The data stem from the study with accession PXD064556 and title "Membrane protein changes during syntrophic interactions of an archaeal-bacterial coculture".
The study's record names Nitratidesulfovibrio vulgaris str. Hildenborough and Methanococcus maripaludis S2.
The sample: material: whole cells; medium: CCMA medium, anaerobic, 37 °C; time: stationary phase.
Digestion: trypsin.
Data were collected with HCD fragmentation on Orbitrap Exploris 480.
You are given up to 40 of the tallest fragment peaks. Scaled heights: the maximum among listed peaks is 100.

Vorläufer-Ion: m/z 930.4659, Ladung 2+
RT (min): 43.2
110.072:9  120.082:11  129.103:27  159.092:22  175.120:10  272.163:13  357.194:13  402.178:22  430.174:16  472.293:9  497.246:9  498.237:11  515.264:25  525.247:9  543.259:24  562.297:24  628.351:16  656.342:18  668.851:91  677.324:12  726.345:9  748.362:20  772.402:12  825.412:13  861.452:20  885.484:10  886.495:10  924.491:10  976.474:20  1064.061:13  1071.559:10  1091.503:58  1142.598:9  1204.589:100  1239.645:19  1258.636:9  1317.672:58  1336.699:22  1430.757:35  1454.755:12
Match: GEGWLIIDDLADTGGTAR [99%]
Elemental formula: C80H126N22O29
Calculated mass: 1858.9061 Da
Precursor mass error: +6.0 ppm
Explained intensity: 61%
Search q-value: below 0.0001
Taxon: Nitratidesulfovibrio vulgaris
Order not shown by the fragments: G1-W4, T13-A17
Peak identities:
- 159.092: immonium W
- 175.120: y1
- 357.194: int(GWL)
- 402.178: a4
- 430.174: b4
- 515.264: a5
- 525.247: b5-H2O
- 543.259: b5
- 562.297: y6
- 628.351: a6
- 656.342: b6
- 677.324: y7
- 748.362: y8
- 861.452: y9
- 976.474: y10
- 1091.503: y11
- 1204.589: y12
- 1317.672: y13
- 1430.757: y14